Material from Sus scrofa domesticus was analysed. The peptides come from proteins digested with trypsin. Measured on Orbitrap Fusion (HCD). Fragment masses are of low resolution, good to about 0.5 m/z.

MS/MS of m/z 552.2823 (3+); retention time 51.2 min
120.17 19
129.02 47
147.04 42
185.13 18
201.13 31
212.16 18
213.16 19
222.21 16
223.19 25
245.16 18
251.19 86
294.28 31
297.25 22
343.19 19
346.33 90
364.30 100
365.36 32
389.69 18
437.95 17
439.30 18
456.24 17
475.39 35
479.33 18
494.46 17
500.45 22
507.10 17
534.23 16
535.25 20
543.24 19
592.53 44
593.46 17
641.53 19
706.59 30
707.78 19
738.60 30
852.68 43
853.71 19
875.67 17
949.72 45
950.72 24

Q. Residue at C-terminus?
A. Lysine, written K.

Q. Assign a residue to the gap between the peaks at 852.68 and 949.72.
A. The distance between the peaks is 97.04, which fits the residue mass of proline (P), 97.05.

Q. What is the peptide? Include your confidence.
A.
- HLLPMNPNDESLFK, almost certain, 99%

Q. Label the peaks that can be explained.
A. 147.04: y1, 294.28: y2, 494.46: y4, 738.60: y6, 852.68: y7, 949.72: y8, 475.39: y8++, 251.19: b2, 364.30: b3, 592.53: b5, 706.59: b6, 346.33: b3-H2O, 223.19: a2, 120.17: imm. F, 365.36: b3 M+1, 593.46: b5 M+1, 853.71: y7 M+1, 950.72: y8 M+1

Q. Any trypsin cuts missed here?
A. Zero.

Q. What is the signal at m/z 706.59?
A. m/z: 706.59 | Ion: b6 | Description: the first 6 residues (HLLPMN), charge 1+

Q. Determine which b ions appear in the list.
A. b2, b3, b5 and b6.